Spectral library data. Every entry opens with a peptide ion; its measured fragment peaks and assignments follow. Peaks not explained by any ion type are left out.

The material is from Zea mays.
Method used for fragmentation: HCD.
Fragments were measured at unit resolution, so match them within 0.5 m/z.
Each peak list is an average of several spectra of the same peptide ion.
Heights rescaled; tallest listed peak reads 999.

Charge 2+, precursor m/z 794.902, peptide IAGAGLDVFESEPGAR
157.17	151	a(2) or y(1)-H2O
175.16	91	y(1)
185.19	361	b(2)
242.20	322	b(3)
285.27	105	a(4) or y(3)-H2O
342.25	255	a(5)
370.29	191	b(5)
400.35	664	y(4)
401.29	143	y(4)+i
455.30	117	a(6)
483.36	68	b(6)
529.38	106	y(5)
616.43	383	y(6)
617.40	100	y(6)+i
745.47	389	y(7)
746.41	92	y(7)+i
892.52	999	y(8)
893.51	380	y(8)+i
991.60	491	y(9)
992.56	214	y(9)+i
1106.58	900	y(10)
1107.56	352	y(10)+i
1219.64	170	y(11)
1220.64	79	y(11)+i
1276.71	478	y(12)
1277.70	235	y(12)+i
1404.72	201	y(14)
1405.75	102	y(14)+i
Confidence: 99%